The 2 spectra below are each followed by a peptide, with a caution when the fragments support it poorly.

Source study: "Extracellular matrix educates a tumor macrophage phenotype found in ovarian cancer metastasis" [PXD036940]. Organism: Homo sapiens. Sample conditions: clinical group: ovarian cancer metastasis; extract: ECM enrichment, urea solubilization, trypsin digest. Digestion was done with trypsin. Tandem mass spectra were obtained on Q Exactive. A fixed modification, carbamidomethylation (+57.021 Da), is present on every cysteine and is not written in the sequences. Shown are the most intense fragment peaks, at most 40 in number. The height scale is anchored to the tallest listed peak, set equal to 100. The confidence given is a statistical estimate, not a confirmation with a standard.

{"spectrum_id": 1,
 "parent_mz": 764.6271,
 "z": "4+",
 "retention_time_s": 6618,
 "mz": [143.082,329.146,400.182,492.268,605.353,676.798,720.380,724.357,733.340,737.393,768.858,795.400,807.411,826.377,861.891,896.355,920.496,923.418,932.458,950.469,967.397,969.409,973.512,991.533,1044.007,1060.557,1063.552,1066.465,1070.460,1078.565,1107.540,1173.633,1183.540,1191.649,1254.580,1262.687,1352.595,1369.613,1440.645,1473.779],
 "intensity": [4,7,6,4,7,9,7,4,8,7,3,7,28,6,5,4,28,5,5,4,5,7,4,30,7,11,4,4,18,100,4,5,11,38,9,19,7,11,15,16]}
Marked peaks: 492.268 (y4) | 605.353 (y5) | 720.380 (y6) | 807.411 (y7) | 920.496 (y8) | 991.533 (y9) | 1078.565 (y10) | 1191.649 (y11) | 1262.687 (y12) | 1473.779 (y14) | 737.393 (y14++) | 1044.007 (y19++) | 143.082 (b1) | 329.146 (b3) | 400.182 (b4) | 1060.557 (y10-H2O) | 1173.633 (y11-H2O)
Rank 1: [Carbamyl]-VADALTNAVAHVDDM[Oxidation]PNALSALSDLHAHK (0.80); or [Carbamyl]-VADALTNAVAH[Oxidation]VDDMPNALSALSDLHAHK (0.05)
From protein: Hemoglobin subunit alpha (HBA1, P69905); Species: Homo sapiens

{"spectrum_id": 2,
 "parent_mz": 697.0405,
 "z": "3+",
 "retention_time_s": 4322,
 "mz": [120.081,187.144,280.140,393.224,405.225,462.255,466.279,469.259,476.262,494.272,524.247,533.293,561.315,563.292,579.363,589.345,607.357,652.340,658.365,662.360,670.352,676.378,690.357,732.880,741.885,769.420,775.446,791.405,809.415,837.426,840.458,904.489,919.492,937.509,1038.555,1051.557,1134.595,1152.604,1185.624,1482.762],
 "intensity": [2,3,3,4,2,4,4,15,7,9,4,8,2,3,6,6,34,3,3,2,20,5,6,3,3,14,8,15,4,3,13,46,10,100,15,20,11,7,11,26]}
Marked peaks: 462.255 (y4) | 533.293 (y5) | 670.352 (y6) | 769.420 (y7) | 840.458 (y8) | 937.509 (y9) | 469.259 (y9++) | 1038.555 (y10) | 1185.624 (y11) | 1482.762 (y14) | 741.885 (y14++) | 494.272 (b5) | 607.357 (b6) | 775.446 (b8) | 904.489 (b9) | 1051.557 (b10) | 1152.604 (b11) | 652.340 (y6-H2O) | 919.492 (y9-H2O) | 732.880 (y14-H2O++) | 476.262 (b5-H2O) | 589.345 (b6-H2O) | 1134.595 (b11-H2O) | 187.144 (a2) | 466.279 (a5) | 579.363 (a6) | 280.140 (AAH internal) | 393.224 (LAAH internal) | 405.225 (PAVH internal) | 563.292 (PAVHAS internal) | 120.081 (Imm-F)
Rank 1: TLAAHLPAEFTPAVHASLDK (0.98)
From protein: Hemoglobin subunit alpha (HBA1, P69905); Species: Homo sapiens